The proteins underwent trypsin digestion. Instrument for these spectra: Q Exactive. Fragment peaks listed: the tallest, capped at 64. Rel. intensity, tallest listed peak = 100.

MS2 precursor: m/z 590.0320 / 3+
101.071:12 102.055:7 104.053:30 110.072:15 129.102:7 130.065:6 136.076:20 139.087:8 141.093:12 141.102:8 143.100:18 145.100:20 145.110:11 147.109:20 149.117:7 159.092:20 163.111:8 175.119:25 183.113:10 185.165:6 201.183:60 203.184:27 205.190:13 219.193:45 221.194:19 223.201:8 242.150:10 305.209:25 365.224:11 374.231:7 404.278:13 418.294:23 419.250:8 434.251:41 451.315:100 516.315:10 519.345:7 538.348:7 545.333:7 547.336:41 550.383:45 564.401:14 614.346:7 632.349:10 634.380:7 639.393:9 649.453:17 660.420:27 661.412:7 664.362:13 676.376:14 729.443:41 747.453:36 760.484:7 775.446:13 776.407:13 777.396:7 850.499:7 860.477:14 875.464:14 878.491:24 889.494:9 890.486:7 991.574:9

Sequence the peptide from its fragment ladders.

With a charge of 3+, the precursor at m/z 590.0320 amounts to 1767.074 Da as a neutral molecule.

Stepping through the y ions from the C-terminus, beginning from water plus a proton (19.018):
y1 451.315: +432.297 = K(+304.21)
y2 550.383: +99.068 = V
y3 649.453: +99.070 = V
Spacing between the final y ion and MH+: 1118.63 = a gap, not read here

b series, N-terminal end first, starting from the mass of a proton (1.007):
b1 434.251: +433.244 = E with the terminal +304.21
b2 547.336: +113.085 = L/I
b3 660.420: +113.084 = L/I
b4 747.453: +87.033 = S
b5 878.491: +131.038 = M
b6 991.574: +113.083 = L/I

Between the cleavages of b 991.574 and y 649.453, by the precursor mass: 128.06 = Q

For the matched peptide, [iTRAQ8plex]-ELISMIQVVK[iTRAQ8plex], the calculated mass is 1767.079 Da. The steps do not tell L from I, so the letters chosen there are not shown by the ladders.

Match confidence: near certain
Assigned peaks:
451.315 y1
550.383 y2
547.336 b2
729.443 b4-H2O
434.251 b1
747.453 b4
104.053 immonium M
660.420 b3
305.209 whole tag
878.491 b5
649.453 y3
860.477 b5-H2O
101.071 immonium Q
991.574 b6
102.055 immonium E
760.484 y4-NH3
519.345 a2
850.499 a5